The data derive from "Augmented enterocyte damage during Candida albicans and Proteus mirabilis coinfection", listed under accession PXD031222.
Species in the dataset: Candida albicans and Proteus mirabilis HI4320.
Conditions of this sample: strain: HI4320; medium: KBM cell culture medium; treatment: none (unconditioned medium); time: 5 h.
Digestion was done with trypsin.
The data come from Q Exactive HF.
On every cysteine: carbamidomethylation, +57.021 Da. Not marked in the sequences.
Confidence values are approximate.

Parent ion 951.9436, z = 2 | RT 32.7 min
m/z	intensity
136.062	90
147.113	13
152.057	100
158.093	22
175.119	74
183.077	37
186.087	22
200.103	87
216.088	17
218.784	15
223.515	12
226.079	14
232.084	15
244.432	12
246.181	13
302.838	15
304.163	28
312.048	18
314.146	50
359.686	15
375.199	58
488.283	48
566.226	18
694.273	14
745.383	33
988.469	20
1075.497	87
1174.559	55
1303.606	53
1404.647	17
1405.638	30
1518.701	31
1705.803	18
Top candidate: AQNANTEVSNEQEIAER, probability 99%
Precursor error: +0.6 ppm
Bond coverage: 13 of 16
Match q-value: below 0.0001
Order not fixed by the main ion series: A1-Q2, N10-E11, Q12-E13
Fragment assignments:
158.093 y1-NH3+
175.119 y1+
183.077 b2-NH3+
186.087 NA internal
200.103 b2+
304.163 y2+
314.146 b3+
375.199 y3+
488.283 y4+
745.383 y6+
988.469 y8+
1075.497 y9+
1174.559 y10+
1303.606 y11+
1404.647 y12+
1518.701 y13+